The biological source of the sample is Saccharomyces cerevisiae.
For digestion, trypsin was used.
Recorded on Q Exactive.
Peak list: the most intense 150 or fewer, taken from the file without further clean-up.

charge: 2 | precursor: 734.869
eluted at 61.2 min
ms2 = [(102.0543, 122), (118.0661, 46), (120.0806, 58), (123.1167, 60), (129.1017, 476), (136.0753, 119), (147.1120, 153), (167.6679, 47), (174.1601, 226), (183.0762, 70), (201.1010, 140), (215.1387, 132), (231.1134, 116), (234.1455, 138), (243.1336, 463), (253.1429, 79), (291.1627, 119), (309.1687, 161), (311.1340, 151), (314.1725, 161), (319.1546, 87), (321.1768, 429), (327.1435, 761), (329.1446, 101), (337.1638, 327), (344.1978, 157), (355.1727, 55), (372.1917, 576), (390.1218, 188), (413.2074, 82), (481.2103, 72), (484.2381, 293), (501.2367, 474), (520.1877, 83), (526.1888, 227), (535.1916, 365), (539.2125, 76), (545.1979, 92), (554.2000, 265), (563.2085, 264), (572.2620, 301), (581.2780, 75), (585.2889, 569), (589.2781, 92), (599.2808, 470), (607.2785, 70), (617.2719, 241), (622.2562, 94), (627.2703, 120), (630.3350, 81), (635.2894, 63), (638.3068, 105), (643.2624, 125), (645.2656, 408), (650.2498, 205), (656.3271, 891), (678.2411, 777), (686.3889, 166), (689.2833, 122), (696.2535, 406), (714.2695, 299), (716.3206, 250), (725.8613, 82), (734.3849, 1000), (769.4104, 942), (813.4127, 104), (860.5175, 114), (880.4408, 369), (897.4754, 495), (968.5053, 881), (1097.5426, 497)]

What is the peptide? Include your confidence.
[-17.0265]-QFIEAQLATYSSK
Match confidence: 99%
Alternative assignments: none in contention

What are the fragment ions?
102.05,Imm-E
120.08,Imm-F
129.10,y1-H2O+
136.08,Imm-Y
147.11,y1+
215.14,IE-CO internal
231.11,a2+
234.15,y2+
243.13,IE internal
311.13,EAQ-H2O internal
314.17,IEA internal
321.18,y3+
329.14,EAQ internal
344.20,a3+
372.19,b3+
484.24,y4+
501.24,b4+
572.26,b5+
585.29,y5+
638.31,y6-H2O+
656.33,y6+
725.86,prec-H2O++
769.41,y7+
813.41,b7+
880.44,y8-NH3+
897.48,y8+
968.51,y9+
1097.54,y10+

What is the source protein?
Glucan 1,3-beta-glucosidase 2 (EXG2, P52911), residues 434 to 446.